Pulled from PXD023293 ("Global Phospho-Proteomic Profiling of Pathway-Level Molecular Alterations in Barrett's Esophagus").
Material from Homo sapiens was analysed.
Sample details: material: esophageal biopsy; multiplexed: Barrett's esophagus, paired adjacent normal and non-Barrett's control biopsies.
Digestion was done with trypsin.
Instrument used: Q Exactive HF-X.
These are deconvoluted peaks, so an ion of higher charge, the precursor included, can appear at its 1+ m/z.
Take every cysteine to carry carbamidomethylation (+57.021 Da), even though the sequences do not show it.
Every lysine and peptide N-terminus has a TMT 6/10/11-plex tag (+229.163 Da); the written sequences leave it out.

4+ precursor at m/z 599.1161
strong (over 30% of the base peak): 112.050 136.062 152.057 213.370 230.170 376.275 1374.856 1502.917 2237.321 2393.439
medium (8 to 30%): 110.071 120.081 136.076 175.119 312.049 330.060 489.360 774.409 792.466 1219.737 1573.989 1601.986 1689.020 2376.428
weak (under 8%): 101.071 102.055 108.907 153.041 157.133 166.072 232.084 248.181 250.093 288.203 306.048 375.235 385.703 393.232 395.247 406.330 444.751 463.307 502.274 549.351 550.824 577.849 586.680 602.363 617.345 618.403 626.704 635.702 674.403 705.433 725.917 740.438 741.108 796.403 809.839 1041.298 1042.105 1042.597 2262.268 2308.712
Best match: SKDKLDQVSSEIK (99%)
PTMs: only the fixed ones; Calculated mass: 2392.4349 Da; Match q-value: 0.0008; Protein's organism: Homo sapiens; Measured neutral mass: 2392.435 Da
Fragment assignments:
ion	m/z
precursor	2393.439
b6	1374.856
intact tag	230.170
b7	1502.917
y1	376.275
y5	792.466
a8	1573.989
y2	489.360
b9	1689.020
b8	1601.986
b3++	395.247
y3	618.403
y4	705.433
b11+++	635.702
Imm-Q	101.071
Imm-E	102.055